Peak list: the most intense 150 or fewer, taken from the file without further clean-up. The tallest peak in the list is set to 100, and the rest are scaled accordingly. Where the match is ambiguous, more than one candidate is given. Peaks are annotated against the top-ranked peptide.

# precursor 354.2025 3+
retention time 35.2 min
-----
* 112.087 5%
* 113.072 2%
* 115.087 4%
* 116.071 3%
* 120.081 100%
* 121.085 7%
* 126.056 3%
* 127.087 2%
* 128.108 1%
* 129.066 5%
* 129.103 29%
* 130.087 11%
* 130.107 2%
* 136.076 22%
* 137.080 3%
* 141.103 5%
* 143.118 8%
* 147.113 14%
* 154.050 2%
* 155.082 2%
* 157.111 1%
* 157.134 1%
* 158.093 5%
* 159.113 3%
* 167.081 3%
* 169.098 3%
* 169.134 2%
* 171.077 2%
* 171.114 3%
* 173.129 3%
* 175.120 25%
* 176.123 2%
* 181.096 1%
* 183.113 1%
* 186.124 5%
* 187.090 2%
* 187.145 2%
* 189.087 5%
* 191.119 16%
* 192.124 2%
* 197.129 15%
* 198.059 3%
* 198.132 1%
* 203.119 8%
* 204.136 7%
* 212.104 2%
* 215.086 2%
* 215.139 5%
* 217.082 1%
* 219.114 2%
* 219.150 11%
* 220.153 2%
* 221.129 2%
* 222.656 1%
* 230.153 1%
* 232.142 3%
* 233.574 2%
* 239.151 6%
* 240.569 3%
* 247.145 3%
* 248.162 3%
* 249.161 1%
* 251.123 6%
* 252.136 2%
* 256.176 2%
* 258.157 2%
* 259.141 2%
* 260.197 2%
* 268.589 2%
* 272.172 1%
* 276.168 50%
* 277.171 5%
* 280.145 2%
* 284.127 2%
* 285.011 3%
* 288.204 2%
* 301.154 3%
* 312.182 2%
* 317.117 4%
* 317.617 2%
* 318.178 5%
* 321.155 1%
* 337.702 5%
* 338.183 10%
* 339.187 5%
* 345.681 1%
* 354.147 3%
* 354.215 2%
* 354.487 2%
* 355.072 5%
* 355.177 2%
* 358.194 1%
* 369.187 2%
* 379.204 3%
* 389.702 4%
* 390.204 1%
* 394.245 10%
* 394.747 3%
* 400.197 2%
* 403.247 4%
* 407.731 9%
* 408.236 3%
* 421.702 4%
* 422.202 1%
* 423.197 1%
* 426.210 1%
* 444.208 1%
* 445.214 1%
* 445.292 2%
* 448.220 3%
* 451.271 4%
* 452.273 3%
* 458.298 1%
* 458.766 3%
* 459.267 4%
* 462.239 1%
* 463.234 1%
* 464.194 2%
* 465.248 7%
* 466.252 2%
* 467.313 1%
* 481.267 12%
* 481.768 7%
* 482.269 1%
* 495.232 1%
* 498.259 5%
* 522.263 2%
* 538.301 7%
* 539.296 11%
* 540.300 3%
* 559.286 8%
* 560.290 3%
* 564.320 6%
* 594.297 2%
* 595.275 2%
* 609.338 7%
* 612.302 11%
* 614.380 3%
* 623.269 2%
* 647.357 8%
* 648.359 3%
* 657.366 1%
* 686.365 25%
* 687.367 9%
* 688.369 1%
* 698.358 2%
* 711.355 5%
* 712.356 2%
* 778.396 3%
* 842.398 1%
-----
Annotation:
imm R-NH3: 112.087
imm F: 120.081
imm F M+1: 121.085
y1-NH3+: 158.093
y1+: 175.120
y1+ M+1: 176.123
a2+: 219.150
a2+ M+1: 220.153
b2+: 247.145
y2-H2O+: 258.157
y2-NH3+: 259.141
y2+: 276.168
y2+ M+1: 277.171
y5++: 280.145
internal PAD: 284.127
y6++: 358.194
internal FVR: 403.247
y7++: 407.731
y7++ M+1: 408.236
y8++: 481.267
y8++ M+1: 481.768
y8++ M+2: 482.269
y5+: 559.286
y5+ M+1: 560.290
y6-NH3+: 698.358
Match: VFVRPADTR
Confidence: confident
Not ruled out: nothing close
Molecular formula: C47H77N15O13
Theoretical neutral mass: 1059.5825 Da
Matched intensity: 35%
Stretches of unproven order: P5-D7

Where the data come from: The sample is from Bombyx mori. Recorded for this sample: material: whole animal; time: pupa, day 3 post-pupation; stage: pupa. The proteins underwent trypsin digestion. Fragmentation was carried out by HCD, with Orbitrap Exploris 480 as the instrument.